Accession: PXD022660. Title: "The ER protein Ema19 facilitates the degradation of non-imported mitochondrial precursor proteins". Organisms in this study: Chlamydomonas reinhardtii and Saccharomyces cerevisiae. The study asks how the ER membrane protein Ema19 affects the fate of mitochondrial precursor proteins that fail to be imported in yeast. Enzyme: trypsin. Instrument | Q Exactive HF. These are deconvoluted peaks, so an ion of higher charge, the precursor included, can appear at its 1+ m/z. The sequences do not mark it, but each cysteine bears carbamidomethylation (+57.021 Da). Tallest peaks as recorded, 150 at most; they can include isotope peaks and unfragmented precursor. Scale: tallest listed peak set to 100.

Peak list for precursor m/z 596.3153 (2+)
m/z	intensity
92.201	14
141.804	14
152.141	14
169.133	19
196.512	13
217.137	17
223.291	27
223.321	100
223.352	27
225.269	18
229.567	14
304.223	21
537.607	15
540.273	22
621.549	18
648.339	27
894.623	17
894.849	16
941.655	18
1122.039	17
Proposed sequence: LMNGKPM[Oxidation]KEK, tentative, 60%
Measured neutral mass: 1190.616 Da
Assigned peaks:
mz,ion
648.339,y5
217.137,a2